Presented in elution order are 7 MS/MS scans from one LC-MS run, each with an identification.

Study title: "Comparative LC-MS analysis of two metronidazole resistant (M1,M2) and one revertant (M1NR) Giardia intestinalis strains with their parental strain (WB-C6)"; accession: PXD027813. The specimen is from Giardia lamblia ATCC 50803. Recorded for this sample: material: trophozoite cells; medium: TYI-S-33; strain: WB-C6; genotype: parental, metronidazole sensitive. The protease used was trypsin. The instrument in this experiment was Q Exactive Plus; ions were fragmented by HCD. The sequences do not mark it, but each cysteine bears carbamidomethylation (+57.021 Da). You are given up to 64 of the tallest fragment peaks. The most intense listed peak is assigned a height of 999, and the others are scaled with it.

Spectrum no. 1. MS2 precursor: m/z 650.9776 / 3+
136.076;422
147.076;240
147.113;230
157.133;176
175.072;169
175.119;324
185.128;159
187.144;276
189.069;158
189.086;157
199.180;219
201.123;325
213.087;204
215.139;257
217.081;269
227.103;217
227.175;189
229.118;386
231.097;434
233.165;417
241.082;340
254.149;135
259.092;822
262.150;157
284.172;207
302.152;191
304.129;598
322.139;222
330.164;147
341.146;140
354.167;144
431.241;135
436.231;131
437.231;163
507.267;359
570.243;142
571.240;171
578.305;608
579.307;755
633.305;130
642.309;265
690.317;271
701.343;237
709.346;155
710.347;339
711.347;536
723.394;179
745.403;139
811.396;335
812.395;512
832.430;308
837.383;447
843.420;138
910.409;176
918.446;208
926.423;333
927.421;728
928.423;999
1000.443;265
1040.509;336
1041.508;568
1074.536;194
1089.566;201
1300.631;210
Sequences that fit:
* SSFIDTPENQSSNLFHK (very strong, 99%)
From protein: Sodium/potassium-transporting ATPase subunit alpha (GL50803_0096670, A8BV45); Residues: 553-569; Species: Giardia intestinalis; Order not fixed by the main ion series: I4-D5, P7-E8, N9-Q10, S12-L14
Labelled peaks:
136.076;422 (unknown)
147.076;240 (a2)
147.113;230 (y1)
157.133;176 (unknown)
175.072;169 (b2)
175.119;324 (unknown)
185.128;159 (unknown)
187.144;276 (unknown)
189.069;158 (unknown)
189.086;157 (unknown)
199.180;219 (unknown)
201.123;325 (unknown)
213.087;204 (unknown)
215.139;257 (unknown)
217.081;269 (unknown)
227.103;217 (unknown)
227.175;189 (unknown)
229.118;386 (unknown)
231.097;434 (unknown)
233.165;417 (unknown)
241.082;340 (unknown)
254.149;135 (unknown)
259.092;822 (unknown)
262.150;157 (unknown)
284.172;207 (y2)
302.152;191 (unknown)
304.129;598 (b3-H2O)
322.139;222 (b3)
330.164;147 (unknown)
341.146;140 (unknown)
354.167;144 (unknown)
431.241;135 (y3)
436.231;131 (unknown)
437.231;163 (unknown)
507.267;359 (unknown)
570.243;142 (unknown)
571.240;171 (unknown)
578.305;608 (unknown)
579.307;755 (unknown)
633.305;130 (unknown)
642.309;265 (y11-NH3^2)
690.317;271 (unknown)
701.343;237 (y12^2)
709.346;155 (unknown)
710.347;339 (unknown)
711.347;536 (unknown)
723.394;179 (unknown)
745.403;139 (y6)
811.396;335 (unknown)
812.395;512 (unknown)
832.430;308 (y7)
837.383;447 (unknown)
843.420;138 (unknown)
910.409;176 (unknown)
918.446;208 (unknown)
926.423;333 (unknown)
927.421;728 (unknown)
928.423;999 (unknown)
1000.443;265 (unknown)
1040.509;336 (unknown)
1041.508;568 (unknown)
1074.536;194 (y9)
1089.566;201 (unknown)
1300.631;210 (y11)

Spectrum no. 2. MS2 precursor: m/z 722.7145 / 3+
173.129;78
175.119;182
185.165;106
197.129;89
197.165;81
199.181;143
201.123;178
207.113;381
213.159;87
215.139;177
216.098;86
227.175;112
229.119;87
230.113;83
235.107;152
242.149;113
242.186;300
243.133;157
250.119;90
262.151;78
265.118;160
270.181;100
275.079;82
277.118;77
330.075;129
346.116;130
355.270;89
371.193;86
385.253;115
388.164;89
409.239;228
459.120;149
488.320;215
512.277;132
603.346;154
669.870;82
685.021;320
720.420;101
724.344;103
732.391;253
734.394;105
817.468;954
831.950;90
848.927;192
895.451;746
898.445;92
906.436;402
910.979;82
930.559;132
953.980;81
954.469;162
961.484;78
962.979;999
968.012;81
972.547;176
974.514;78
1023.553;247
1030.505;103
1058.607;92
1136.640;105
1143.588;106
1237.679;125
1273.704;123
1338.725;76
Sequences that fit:
* LKLDNDETTLKYEDLISR (very strong, 99%)
From protein: Ankyrin repeat protein 1 (GL50803_0014859, A8B5K6); Residues: 314-331; Species: Giardia intestinalis; Order not fixed by the main ion series: N5-D6
Labelled peaks:
173.129;78 (int. IS-CO)
175.119;182 (y1)
185.165;106 (unknown)
197.129;89 (int. TL-H2O)
197.165;81 (unknown)
199.181;143 (int. LI-CO)
201.123;178 (int. IS)
207.113;381 (unknown)
213.159;87 (unknown)
215.139;177 (int. TL)
216.098;86 (unknown)
227.175;112 (int. LI)
229.119;87 (int. LD)
230.113;83 (unknown)
235.107;152 (unknown)
242.149;113 (unknown)
242.186;300 (b2)
243.133;157 (unknown)
250.119;90 (unknown)
262.151;78 (y2)
265.118;160 (unknown)
270.181;100 (unknown)
275.079;82 (unknown)
277.118;77 (unknown)
330.075;129 (unknown)
346.116;130 (unknown)
355.270;89 (b3)
371.193;86 (unknown)
385.253;115 (unknown)
388.164;89 (unknown)
409.239;228 (unknown)
459.120;149 (unknown)
488.320;215 (y4)
512.277;132 (y8^2)
603.346;154 (y5)
669.870;82 (y11^2)
685.021;320 (y17^3)
720.420;101 (unknown)
724.344;103 (unknown)
732.391;253 (y6)
734.394;105 (y12^2)
817.468;954 (unknown)
831.950;90 (unknown)
848.927;192 (y14^2)
895.451;746 (y7)
898.445;92 (unknown)
906.436;402 (y15^2)
910.979;82 (unknown)
930.559;132 (unknown)
953.980;81 (y16-H2O^2)
954.469;162 (y16-NH3^2)
961.484;78 (unknown)
962.979;999 (y16^2)
968.012;81 (unknown)
972.547;176 (unknown)
974.514;78 (unknown)
1023.553;247 (y8)
1030.505;103 (b9)
1058.607;92 (unknown)
1136.640;105 (y9)
1143.588;106 (b10)
1237.679;125 (y10)
1273.704;123 (unknown)
1338.725;76 (y11)

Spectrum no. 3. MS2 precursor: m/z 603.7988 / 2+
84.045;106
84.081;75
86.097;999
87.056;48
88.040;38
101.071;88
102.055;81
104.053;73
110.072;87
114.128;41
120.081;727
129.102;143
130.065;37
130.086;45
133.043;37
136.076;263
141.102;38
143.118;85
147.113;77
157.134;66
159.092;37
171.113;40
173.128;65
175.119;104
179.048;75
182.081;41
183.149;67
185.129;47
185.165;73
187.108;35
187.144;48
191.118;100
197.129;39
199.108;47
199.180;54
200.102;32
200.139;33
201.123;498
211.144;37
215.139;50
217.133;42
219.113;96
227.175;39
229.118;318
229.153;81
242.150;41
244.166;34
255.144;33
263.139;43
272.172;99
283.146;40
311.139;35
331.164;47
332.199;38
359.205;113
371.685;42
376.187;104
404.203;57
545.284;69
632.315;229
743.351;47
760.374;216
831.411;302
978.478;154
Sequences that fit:
* DLFAQSWSPR (very strong, 99%)
From protein: Obg-like ATPase 1 (GL50803_00114246, A8BBM0); Residues: 200-209; Species: Giardia intestinalis; Order not fixed by the main ion series: D1-L2
Labelled peaks:
84.045;106 (imm(Q-NH3))
84.081;75 (unknown)
86.097;999 (imm(L/I))
87.056;48 (unknown)
88.040;38 (a1)
101.071;88 (imm(Q))
102.055;81 (unknown)
104.053;73 (unknown)
110.072;87 (unknown)
114.128;41 (unknown)
120.081;727 (imm(F))
129.102;143 (unknown)
130.065;37 (unknown)
130.086;45 (unknown)
133.043;37 (unknown)
136.076;263 (unknown)
141.102;38 (unknown)
143.118;85 (unknown)
147.113;77 (unknown)
157.134;66 (unknown)
159.092;37 (imm(W))
171.113;40 (unknown)
173.128;65 (unknown)
175.119;104 (y1)
179.048;75 (unknown)
182.081;41 (unknown)
183.149;67 (unknown)
185.129;47 (unknown)
185.165;73 (unknown)
187.108;35 (unknown)
187.144;48 (unknown)
191.118;100 (int. FA-CO)
197.129;39 (unknown)
199.108;47 (unknown)
199.180;54 (unknown)
200.102;32 (int. AQ)
200.139;33 (unknown)
201.123;498 (a2)
211.144;37 (unknown)
215.139;50 (unknown)
217.133;42 (unknown)
219.113;96 (int. FA)
227.175;39 (unknown)
229.118;318 (b2)
229.153;81 (unknown)
242.150;41 (unknown)
244.166;34 (unknown)
255.144;33 (y2-NH3)
263.139;43 (unknown)
272.172;99 (y2)
283.146;40 (unknown)
311.139;35 (unknown)
331.164;47 (unknown)
332.199;38 (int. LFA)
359.205;113 (y3)
371.685;42 (y6-H2O^2)
376.187;104 (b3)
404.203;57 (unknown)
545.284;69 (y4)
632.315;229 (y5)
743.351;47 (y6-NH3)
760.374;216 (y6)
831.411;302 (y7)
978.478;154 (y8)

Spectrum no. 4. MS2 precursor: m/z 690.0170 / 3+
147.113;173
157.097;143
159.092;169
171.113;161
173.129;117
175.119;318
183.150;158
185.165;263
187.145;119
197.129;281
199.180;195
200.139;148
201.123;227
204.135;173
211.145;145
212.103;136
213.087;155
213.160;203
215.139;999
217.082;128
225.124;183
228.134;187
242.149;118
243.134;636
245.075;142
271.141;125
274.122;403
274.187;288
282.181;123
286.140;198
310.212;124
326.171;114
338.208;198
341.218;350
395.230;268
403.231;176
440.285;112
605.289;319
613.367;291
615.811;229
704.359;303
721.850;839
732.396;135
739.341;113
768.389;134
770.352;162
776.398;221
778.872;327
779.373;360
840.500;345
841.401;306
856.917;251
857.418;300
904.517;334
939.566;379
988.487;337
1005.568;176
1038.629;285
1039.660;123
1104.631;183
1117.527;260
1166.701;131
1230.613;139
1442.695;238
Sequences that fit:
* ELIGVNPDLEFHVSDEVR (very strong, 99%)
From protein: Transketolase (GL50803_009704, A8BVD3); Residues: 273-290; Species: Giardia intestinalis; Order not fixed by the main ion series: E1-L2, G4-V5, P7-D8, F11-H12, S14-D15
Labelled peaks:
147.113;173 (unknown)
157.097;143 (int. GV)
159.092;169 (unknown)
171.113;161 (int. IG)
173.129;117 (unknown)
175.119;318 (y1)
183.150;158 (unknown)
185.165;263 (unknown)
187.145;119 (unknown)
197.129;281 (unknown)
199.180;195 (unknown)
200.139;148 (unknown)
201.123;227 (unknown)
204.135;173 (unknown)
211.145;145 (unknown)
212.103;136 (int. NP)
213.087;155 (int. PD)
213.160;203 (unknown)
215.139;999 (a2)
217.082;128 (int. DE-CO)
225.124;183 (b2-H2O)
228.134;187 (unknown)
242.149;118 (unknown)
243.134;636 (b2)
245.075;142 (int. DE)
271.141;125 (int. GVN)
274.122;403 (unknown)
274.187;288 (y2)
282.181;123 (unknown)
286.140;198 (unknown)
310.212;124 (unknown)
326.171;114 (int. PDL)
338.208;198 (b3-H2O)
341.218;350 (unknown)
395.230;268 (b4-H2O)
403.231;176 (y3)
440.285;112 (unknown)
605.289;319 (y5)
613.367;291 (unknown)
615.811;229 (y10^2)
704.359;303 (y6)
721.850;839 (y12^2)
732.396;135 (unknown)
739.341;113 (int. PDLEFH)
768.389;134 (unknown)
770.352;162 (y13-NH3^2)
776.398;221 (unknown)
778.872;327 (y13^2)
779.373;360 (y13^2 isotope)
840.500;345 (unknown)
841.401;306 (unknown)
856.917;251 (y15^2)
857.418;300 (y15^2 isotope)
904.517;334 (unknown)
939.566;379 (unknown)
988.487;337 (y8)
1005.568;176 (unknown)
1038.629;285 (unknown)
1039.660;123 (unknown)
1104.631;183 (unknown)
1117.527;260 (y9)
1166.701;131 (unknown)
1230.613;139 (y10)
1442.695;238 (y12)

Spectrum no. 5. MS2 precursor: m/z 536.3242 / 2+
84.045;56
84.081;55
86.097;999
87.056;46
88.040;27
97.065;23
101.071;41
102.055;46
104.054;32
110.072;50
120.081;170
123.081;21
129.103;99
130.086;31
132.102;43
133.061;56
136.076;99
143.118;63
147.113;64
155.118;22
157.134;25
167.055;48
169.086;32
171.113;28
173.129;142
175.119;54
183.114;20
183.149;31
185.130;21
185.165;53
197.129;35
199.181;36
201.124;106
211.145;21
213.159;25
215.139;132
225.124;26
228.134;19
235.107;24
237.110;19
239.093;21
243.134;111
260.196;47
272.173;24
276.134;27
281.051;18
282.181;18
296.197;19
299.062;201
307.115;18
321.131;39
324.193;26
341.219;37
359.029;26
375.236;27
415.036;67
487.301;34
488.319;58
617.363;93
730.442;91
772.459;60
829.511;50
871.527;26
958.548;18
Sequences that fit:
* ELVIEILSR (very strong, 99%)
From protein: Amylo-alpha-1,6-glucosidase (GL50803_0010885, A8BPE3); Residues: 1345-1353; Species: Giardia intestinalis; Order not fixed by the main ion series: E1-L2, L7-S8
Labelled peaks:
84.045;56 (imm(E-H2O))
84.081;55 (unknown)
86.097;999 (imm(L/I))
87.056;46 (unknown)
88.040;27 (unknown)
97.065;23 (unknown)
101.071;41 (unknown)
102.055;46 (a1)
104.054;32 (unknown)
110.072;50 (unknown)
120.081;170 (unknown)
123.081;21 (unknown)
129.103;99 (unknown)
130.086;31 (unknown)
132.102;43 (unknown)
133.061;56 (unknown)
136.076;99 (unknown)
143.118;63 (unknown)
147.113;64 (unknown)
155.118;22 (unknown)
157.134;25 (unknown)
167.055;48 (unknown)
169.086;32 (unknown)
171.113;28 (unknown)
173.129;142 (int. LS-CO)
175.119;54 (y1)
183.114;20 (int. LS-H2O)
183.149;31 (unknown)
185.130;21 (unknown)
185.165;53 (int. LV-CO)
197.129;35 (unknown)
199.181;36 (unknown)
201.124;106 (int. LS)
211.145;21 (unknown)
213.159;25 (int. LV)
215.139;132 (a2)
225.124;26 (b2-H2O)
228.134;19 (unknown)
235.107;24 (unknown)
237.110;19 (unknown)
239.093;21 (unknown)
243.134;111 (b2)
260.196;47 (unknown)
272.173;24 (unknown)
276.134;27 (unknown)
281.051;18 (unknown)
282.181;18 (unknown)
296.197;19 (unknown)
299.062;201 (unknown)
307.115;18 (unknown)
321.131;39 (unknown)
324.193;26 (b3-H2O)
341.219;37 (unknown)
359.029;26 (unknown)
375.236;27 (y3)
415.036;67 (unknown)
487.301;34 (unknown)
488.319;58 (y4)
617.363;93 (y5)
730.442;91 (y6)
772.459;60 (unknown)
829.511;50 (y7)
871.527;26 (unknown)
958.548;18 (unknown)

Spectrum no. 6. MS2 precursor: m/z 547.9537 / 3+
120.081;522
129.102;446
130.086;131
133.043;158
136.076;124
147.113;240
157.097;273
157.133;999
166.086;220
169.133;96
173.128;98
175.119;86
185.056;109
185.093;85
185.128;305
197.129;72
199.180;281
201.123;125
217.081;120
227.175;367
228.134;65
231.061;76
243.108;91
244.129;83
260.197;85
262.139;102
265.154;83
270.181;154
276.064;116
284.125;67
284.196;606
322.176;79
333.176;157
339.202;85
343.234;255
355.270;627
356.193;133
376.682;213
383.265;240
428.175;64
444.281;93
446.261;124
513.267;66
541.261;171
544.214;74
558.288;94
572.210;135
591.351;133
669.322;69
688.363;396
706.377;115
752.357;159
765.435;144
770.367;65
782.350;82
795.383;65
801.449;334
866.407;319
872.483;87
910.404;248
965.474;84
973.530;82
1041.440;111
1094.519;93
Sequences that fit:
* SPADGLQTAINQLADK (very strong, 99%)
From protein: Ankyrin repeat protein 3 (GL50803_0093294, A0A644F8Z4); Species: Giardia intestinalis; Order not fixed by the main ion series: S1-P2, A3-G5, N11-Q12
Labelled peaks:
120.081;522 (unknown)
129.102;446 (y1-H2O)
130.086;131 (y1-NH3)
133.043;158 (unknown)
136.076;124 (unknown)
147.113;240 (y1)
157.097;273 (a2)
157.133;999 (unknown)
166.086;220 (unknown)
169.133;96 (unknown)
173.128;98 (unknown)
175.119;86 (unknown)
185.056;109 (unknown)
185.093;85 (b2)
185.128;305 (unknown)
197.129;72 (unknown)
199.180;281 (unknown)
201.123;125 (unknown)
217.081;120 (unknown)
227.175;367 (unknown)
228.134;65 (a3)
231.061;76 (unknown)
243.108;91 (unknown)
244.129;83 (y2-H2O)
260.197;85 (unknown)
262.139;102 (y2)
265.154;83 (unknown)
270.181;154 (unknown)
276.064;116 (unknown)
284.125;67 (int. PAD)
284.196;606 (unknown)
322.176;79 (unknown)
333.176;157 (y3)
339.202;85 (unknown)
343.234;255 (unknown)
355.270;627 (unknown)
356.193;133 (int. INQ)
376.682;213 (unknown)
383.265;240 (unknown)
428.175;64 (b5)
444.281;93 (unknown)
446.261;124 (y4)
513.267;66 (a6)
541.261;171 (b6)
544.214;74 (unknown)
558.288;94 (unknown)
572.210;135 (unknown)
591.351;133 (unknown)
669.322;69 (b7)
688.363;396 (y6)
706.377;115 (unknown)
752.357;159 (b8-H2O)
765.435;144 (unknown)
770.367;65 (b8)
782.350;82 (unknown)
795.383;65 (unknown)
801.449;334 (y7)
866.407;319 (unknown)
872.483;87 (y8)
910.404;248 (unknown)
965.474;84 (unknown)
973.530;82 (y9)
1041.440;111 (unknown)
1094.519;93 (unknown)

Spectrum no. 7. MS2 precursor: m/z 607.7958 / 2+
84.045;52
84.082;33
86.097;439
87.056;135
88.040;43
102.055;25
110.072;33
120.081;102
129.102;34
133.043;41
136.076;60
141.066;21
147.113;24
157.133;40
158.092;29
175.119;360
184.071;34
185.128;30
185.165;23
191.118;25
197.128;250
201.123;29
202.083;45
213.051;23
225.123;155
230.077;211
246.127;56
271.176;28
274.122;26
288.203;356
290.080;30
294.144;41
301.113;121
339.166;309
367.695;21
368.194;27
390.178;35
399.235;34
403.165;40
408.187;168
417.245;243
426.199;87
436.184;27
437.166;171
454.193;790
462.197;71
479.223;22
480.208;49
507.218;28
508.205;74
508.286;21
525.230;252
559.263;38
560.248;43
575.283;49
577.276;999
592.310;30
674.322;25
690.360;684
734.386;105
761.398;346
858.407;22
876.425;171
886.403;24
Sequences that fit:
* [-17.0265]-QLNDALCELR (very strong, 99%)
Order not fixed by the main ion series: Q1-L2
Labelled peaks:
84.045;52 (a1)
84.082;33 (unknown)
86.097;439 (imm(L/I))
87.056;135 (imm(N))
88.040;43 (imm(D))
102.055;25 (imm(E))
110.072;33 (unknown)
120.081;102 (unknown)
129.102;34 (unknown)
133.043;41 (imm(C(cam)))
136.076;60 (unknown)
141.066;21 (unknown)
147.113;24 (unknown)
157.133;40 (int. AL-CO)
158.092;29 (y1-NH3)
175.119;360 (y1)
184.071;34 (unknown)
185.128;30 (int. AL)
185.165;23 (unknown)
191.118;25 (unknown)
197.128;250 (a2)
201.123;29 (unknown)
202.083;45 (int. ND-CO)
213.051;23 (unknown)
225.123;155 (b2)
230.077;211 (int. ND)
246.127;56 (int. LC-CO)
271.176;28 (y2-NH3)
274.122;26 (int. LC)
288.203;356 (y2)
290.080;30 (int. CE)
294.144;41 (unknown)
301.113;121 (int. NDA)
339.166;309 (b3)
367.695;21 (unknown)
368.194;27 (unknown)
390.178;35 (unknown)
399.235;34 (y3-H2O)
403.165;40 (int. LCE)
408.187;168 (unknown)
417.245;243 (y3)
426.199;87 (a4)
436.184;27 (b4-H2O)
437.166;171 (b4-NH3)
454.193;790 (b4)
462.197;71 (unknown)
479.223;22 (unknown)
480.208;49 (unknown)
507.218;28 (b5-H2O)
508.205;74 (b5-NH3)
508.286;21 (unknown)
525.230;252 (b5)
559.263;38 (y4-H2O)
560.248;43 (y4-NH3)
575.283;49 (unknown)
577.276;999 (y4)
592.310;30 (unknown)
674.322;25 (unknown)
690.360;684 (y5)
734.386;105 (unknown)
761.398;346 (y6)
858.407;22 (y7-H2O)
876.425;171 (y7)
886.403;24 (unknown)